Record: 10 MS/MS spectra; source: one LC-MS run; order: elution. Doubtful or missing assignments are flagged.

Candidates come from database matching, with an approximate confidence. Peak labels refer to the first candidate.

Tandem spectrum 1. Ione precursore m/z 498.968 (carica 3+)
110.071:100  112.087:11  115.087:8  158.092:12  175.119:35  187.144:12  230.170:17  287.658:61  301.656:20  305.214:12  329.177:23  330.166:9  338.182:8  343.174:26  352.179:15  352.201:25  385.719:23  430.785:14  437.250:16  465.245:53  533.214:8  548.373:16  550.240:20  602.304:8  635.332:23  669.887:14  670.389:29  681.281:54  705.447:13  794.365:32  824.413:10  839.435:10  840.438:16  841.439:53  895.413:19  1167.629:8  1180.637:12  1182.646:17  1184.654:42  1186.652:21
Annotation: 548.373 [y2 +PK[TMTpro]] | 430.785 [y5(2+) +VGR] | 635.332 [b3 +[TMTpro]-SQD] | 112.087 [Imm-R-17] | 305.214 [cleaved tag]
Assignment: [TMTpro]-SQDVGRPK[TMTpro] (prob. 0.90)
Apparently also in the isolation window: [TMTpro]-C[Carbamidomethyl]HTIMNC[Carbamidomethyl]TR (3+), giving 175.119 [y1] | 550.240 [y4] | 602.304 [b2] | 681.281 [y5] | 794.365 [y6] | 895.413 [y7]

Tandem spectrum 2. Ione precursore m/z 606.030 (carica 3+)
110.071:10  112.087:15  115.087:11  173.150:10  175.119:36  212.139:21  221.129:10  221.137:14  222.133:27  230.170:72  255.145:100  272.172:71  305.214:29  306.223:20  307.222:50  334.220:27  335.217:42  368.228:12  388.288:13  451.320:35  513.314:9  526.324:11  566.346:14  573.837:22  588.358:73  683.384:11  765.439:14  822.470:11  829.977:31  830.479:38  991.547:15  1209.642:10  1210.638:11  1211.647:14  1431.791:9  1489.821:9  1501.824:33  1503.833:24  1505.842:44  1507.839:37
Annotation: 451.320 [y1 +K[TMTpro]] | 566.346 [y2 +D] | 765.439 [y4 +AQ] | 526.324 [b4(2+)] | 683.384 [b7(2+) +AQD] | 305.214 [cleaved tag]
Assignment: [TMTpro]-GK[TMTpro]QEAQDK[TMTpro] (prob. 0.90)

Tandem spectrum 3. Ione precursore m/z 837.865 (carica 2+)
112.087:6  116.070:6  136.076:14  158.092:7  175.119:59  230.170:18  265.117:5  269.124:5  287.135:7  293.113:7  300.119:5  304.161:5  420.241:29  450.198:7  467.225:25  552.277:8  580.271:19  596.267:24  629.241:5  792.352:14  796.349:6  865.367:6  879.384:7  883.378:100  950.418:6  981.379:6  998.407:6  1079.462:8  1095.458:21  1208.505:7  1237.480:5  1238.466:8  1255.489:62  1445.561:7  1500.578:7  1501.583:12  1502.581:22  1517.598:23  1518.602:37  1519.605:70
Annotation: 175.119 [y1 +R] | 304.161 [y2 +E] | 467.225 [y3 +Y] | 596.267 [y4 +E] | 796.349 [y6 +AE] | 883.378 [y7 +S] | 998.407 [y8 +D] | 1095.458 [y9 +P] | 1255.489 [y10 +C[Carbamidomethyl]] | 420.241 [b1 +[TMTpro]-D] | 580.271 [b2 +C[Carbamidomethyl]] | 792.352 [b4 +PD] | 879.384 [b5 +S] | 950.418 [b6 +A] | 1079.462 [b7 +E] | 1208.505 [b8 +E] | 158.092 [y1-17] | 287.135 [y2-17] | 450.198 [y3-17] | 865.367 [y7-18] | 981.379 [y8-17] | 1237.480 [y10-18] | 1238.466 [y10-17] | 552.277 [a2] | 265.117 [int. EY-28] | 293.113 [int. EY] | 300.119 [int. PDS] | 629.241 [int. PDSAEE] | 112.087 [Imm-R-17] | 136.076 [Imm-Y]
Assignment: [TMTpro]-DC[Carbamidomethyl]PDSAEEYER (prob. 0.99)

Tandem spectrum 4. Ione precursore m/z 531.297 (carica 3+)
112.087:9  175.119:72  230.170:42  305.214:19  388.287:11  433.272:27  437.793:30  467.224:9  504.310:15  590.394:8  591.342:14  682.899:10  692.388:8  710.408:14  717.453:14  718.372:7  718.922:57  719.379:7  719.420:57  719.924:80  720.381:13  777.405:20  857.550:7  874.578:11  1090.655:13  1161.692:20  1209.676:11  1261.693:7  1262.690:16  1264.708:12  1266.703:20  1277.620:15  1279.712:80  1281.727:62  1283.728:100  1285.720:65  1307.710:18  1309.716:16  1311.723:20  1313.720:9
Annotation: 175.119 [y1 +R] | 467.224 [y3 +YE] | 112.087 [Imm-R-17] | 305.214 [cleaved tag]
Assignment: [TMTpro]-K[TMTpro]QMEYER (prob. 0.85)

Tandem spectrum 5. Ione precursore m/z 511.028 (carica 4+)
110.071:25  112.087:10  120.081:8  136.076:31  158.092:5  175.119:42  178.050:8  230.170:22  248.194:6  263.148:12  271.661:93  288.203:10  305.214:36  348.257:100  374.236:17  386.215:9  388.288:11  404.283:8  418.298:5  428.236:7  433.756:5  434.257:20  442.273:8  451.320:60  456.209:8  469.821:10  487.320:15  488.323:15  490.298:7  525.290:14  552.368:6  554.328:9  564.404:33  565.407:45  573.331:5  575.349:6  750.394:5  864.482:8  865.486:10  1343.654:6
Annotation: 175.119 [y1 +R] | 271.661 [y4(2+) +PNR] | 433.756 [b4(2+)] | 490.298 [b5(2+) +L] | 554.328 [b6(2+) +Q] | 750.394 [b9(2+) +YND] | 158.092 [y1-17] | 428.236 [y3-17] | 525.290 [y4-17] | 263.148 [y4-17(2+)] | 573.331 [b2-17] | 112.087 [Imm-R-17] | 136.076 [Imm-Y] | 305.214 [cleaved tag]
Assignment: [TMTpro]-REYLLQYNDPNRR (prob. 0.90)

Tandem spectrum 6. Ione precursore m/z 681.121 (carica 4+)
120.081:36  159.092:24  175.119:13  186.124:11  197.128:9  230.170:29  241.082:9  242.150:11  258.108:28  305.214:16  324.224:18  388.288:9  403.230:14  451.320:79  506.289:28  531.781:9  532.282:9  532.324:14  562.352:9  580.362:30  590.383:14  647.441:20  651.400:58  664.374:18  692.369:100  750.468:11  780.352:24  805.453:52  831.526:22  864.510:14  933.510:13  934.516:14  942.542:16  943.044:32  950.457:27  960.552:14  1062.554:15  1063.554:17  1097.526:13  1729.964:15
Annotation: 451.320 [y1 +K[TMTpro]] | 590.383 [b3 +[TMTpro]-VSV] | 562.352 [y2-17] | 305.214 [cleaved tag]
Assignment: [TMTpro]-VSVESSAVNTTLIVYDC[Carbamidomethyl]QK[TMTpro] (prob. 0.60)
Apparently also in the isolation window: [TMTpro]-GGSWIQEINVAEK[TMTpro] (3+), giving 506.289 [b3] | 580.362 [y2] | 651.400 [y3] | 692.369 [b4] | 750.468 [y4] | 805.453 [b5] | 864.510 [y5] | 933.510 [b6] | 1062.554 [b7]

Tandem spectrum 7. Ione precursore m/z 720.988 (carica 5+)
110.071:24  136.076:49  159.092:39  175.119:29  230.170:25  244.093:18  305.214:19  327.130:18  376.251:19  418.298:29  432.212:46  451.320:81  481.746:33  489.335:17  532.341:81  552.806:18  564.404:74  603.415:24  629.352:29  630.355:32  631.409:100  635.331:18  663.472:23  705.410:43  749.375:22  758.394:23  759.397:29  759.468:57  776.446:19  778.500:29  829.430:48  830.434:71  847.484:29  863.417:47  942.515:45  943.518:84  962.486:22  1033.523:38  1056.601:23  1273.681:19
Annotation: 175.119 [y1 +R] | 376.251 [b1 +[TMTpro]-A] | 489.335 [b2 +I] | 705.410 [b4 +TD] | 776.446 [b5 +A] | 847.484 [b6 +A] | 110.071 [Imm-H] | 305.214 [cleaved tag]
Assignment: [TMTpro]-AITDAAMMAEELK[TMTpro]K[TMTpro]EQDTSAHLER (prob. 0.90)
Apparently also in the isolation window: [TMTpro]-IGGVQQDTILAEGLHFR (3+), giving 532.341 [b3] | 629.352 [y5] | 631.409 [b4] | 758.394 [y6] | 759.468 [b5] | 829.430 [y7] | 942.515 [y8]

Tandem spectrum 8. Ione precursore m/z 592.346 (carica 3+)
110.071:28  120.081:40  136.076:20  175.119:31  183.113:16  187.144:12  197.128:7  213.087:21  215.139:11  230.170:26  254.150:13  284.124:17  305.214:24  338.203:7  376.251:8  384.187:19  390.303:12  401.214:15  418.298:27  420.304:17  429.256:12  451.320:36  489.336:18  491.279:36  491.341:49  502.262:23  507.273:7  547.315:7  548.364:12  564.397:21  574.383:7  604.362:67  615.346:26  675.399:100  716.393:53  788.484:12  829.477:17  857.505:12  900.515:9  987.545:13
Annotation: 175.119 [y1 +R] | 401.214 [y3 +PE] | 502.262 [y4 +T] | 615.346 [y5 +I] | 716.393 [y6 +T] | 829.477 [y7 +I] | 900.515 [y8 +A] | 987.545 [y9 +S] | 376.251 [b1 +[TMTpro]-A] | 491.279 [b2 +D] | 604.362 [b3 +L] | 675.399 [b4 +A] | 788.484 [b5 +I] | 384.187 [y3-17] | 857.505 [b6-18] | 187.144 [int. IT-28] | 197.128 [int. IT-18] | 215.139 [int. IT] | 305.214 [cleaved tag]
Assignment: [TMTpro]-ADLAISAITITPER (prob. 0.99)

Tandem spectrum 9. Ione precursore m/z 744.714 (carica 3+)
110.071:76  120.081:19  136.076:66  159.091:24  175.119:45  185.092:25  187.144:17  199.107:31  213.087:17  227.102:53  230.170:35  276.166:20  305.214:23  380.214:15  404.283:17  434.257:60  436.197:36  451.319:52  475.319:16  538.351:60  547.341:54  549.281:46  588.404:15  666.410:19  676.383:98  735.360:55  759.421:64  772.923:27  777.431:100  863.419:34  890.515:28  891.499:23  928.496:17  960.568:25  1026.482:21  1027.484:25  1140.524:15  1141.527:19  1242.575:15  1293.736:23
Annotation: 175.119 [y1 +R] | 276.166 [y2 +T] | 436.197 [y3 +C[Carbamidomethyl]] | 549.281 [y4 +L] | 735.360 [y5 +W] | 863.419 [y6 +Q] | 1026.482 [y7 +Y] | 1140.524 [y8 +N] | 434.257 [b1 +[TMTpro]-E] | 547.341 [b2 +L] | 676.383 [b3 +E] | 777.431 [b4 +T] | 890.515 [b5 +L] | 759.421 [b4-18] | 136.076 [Imm-Y] | 159.091 [Imm-W] | 305.214 [cleaved tag] | 1027.484 [y7+i] | 1141.527 [y8+i]
Assignment: [TMTpro]-ELETLTTNYQWLC[Carbamidomethyl]TR (prob. 0.99)

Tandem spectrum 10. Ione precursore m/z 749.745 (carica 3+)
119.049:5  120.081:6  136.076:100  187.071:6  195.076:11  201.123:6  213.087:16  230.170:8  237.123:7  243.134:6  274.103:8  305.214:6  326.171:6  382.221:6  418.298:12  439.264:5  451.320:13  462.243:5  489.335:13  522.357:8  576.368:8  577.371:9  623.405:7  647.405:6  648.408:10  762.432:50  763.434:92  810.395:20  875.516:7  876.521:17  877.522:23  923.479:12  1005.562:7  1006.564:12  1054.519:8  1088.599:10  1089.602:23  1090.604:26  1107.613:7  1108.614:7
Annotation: 451.320 [y1 +K[TMTpro]] | 522.357 [y2 +A] | 623.405 [y3 +T] | 810.395 [b4] | 923.479 [b5 +L] | 1054.519 [b6 +M] | 120.081 [Imm-F] | 305.214 [cleaved tag]
Assignment: [TMTpro]-DFQDLMLASGELTAK[TMTpro] (prob. 0.90)

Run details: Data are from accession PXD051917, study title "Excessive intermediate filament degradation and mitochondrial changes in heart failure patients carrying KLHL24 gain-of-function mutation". Organism: Homo sapiens. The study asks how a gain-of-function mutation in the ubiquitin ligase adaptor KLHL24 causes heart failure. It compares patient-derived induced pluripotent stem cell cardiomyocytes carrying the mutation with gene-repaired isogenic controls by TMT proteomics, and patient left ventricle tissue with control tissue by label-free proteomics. Enzyme: trypsin. The instrument was Orbitrap Exploris 480, and the fragmentation method was HCD.